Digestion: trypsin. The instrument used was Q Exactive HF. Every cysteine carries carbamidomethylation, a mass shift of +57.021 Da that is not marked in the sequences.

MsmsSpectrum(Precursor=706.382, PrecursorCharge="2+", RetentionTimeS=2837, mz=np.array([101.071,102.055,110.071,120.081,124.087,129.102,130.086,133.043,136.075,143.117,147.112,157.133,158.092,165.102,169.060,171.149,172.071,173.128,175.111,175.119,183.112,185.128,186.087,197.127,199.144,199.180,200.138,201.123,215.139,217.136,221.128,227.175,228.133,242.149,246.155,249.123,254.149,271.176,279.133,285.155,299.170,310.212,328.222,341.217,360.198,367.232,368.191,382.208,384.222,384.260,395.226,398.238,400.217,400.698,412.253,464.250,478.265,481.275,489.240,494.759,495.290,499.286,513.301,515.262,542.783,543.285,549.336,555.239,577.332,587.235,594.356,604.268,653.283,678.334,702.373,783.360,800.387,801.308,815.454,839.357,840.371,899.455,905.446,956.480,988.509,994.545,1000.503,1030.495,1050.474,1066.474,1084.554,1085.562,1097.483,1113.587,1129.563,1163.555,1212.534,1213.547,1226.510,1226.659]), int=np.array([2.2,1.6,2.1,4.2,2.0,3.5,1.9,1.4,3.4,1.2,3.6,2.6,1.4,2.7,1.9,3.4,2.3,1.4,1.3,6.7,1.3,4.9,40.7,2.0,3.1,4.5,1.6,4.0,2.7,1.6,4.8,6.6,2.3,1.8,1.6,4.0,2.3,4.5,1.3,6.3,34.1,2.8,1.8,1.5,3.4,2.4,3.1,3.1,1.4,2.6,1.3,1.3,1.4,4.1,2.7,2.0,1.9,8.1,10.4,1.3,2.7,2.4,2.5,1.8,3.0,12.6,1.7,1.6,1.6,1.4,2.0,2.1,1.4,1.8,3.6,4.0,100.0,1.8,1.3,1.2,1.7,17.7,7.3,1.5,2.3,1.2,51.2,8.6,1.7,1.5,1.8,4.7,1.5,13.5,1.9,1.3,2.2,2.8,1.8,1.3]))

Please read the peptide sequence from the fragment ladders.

The precursor m/z of 706.382 at charge 2+ translates to a neutral mass of 1410.749 Da.

y series from the C-terminal end, starting value H2O + H+ (19.018):
y1 175.119: +156.101 = R
y2 246.155: +71.036 = A
y3 360.198: +114.043 = N
y4 489.240: +129.042 = E
y5 604.268: +115.028 = D
y7 800.387: +196.119 = a gap that fits P + V (order open)
y8 899.455: +99.068 = V
y9 1000.503: +101.048 = T
y10 1113.587: +113.084 = L/I
y11 1226.659: +113.072 = L/I
MH+ exceeds the last y ion by 185.10, corresponding to a gap that fits A + N, or G + K, or G + Q (order open)

We read the b series from the N-terminus, starting from a proton (1.007):
b2 186.087: +185.080 = a gap that fits A + N, or G + Q (order open)
b3 299.170: +113.083 = L/I
b4 412.253: +113.083 = L/I
b5 513.301: +101.048 = T

That gives [gap 185.080]LLTV[gap 196.119]DENAR; these steps do not settle the rest. L = Leu or Ile.

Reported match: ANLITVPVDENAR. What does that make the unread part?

AN weighs 185.080, for the gap of 185.080.
PV weighs 196.121, for the gap of 196.119.
The peptide's calculated mass is 1410.747 Da.

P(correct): 99%
Peak annotations:
  800.387 y7+
  1000.503 y9+
  186.087 b2+
  299.170 b3+
  899.455 y8+
  1113.587 y10+
  489.240 y4+
  175.119 y1+
  227.175 internal-LI
  199.180 internal-LI-CO
  271.176 a3+
  400.698 y7++
  783.360 y7-NH3+
  201.123 internal-TV
  360.198 y3+
  310.212 internal-LIT-H2O
  215.139 internal-IT
  495.290 b5-H2O+
  412.253 b4+
  384.260 a4+
  513.301 b5+
  228.133 internal-NL
  604.268 y5+
  197.127 internal-VP
  594.356 b6-H2O+
  169.060 b2-NH3+
  328.222 internal-LIT
  102.055 E immonium
  200.138 internal-NL-CO
  555.239 internal-PVDEN
  246.155 y2+
  341.217 internal-NLI
  158.092 a2+
  173.128 internal-TV-CO
  587.235 y5-NH3+
  183.112 internal-TV-H2O
  395.226 b4-NH3+
  1226.659 y11+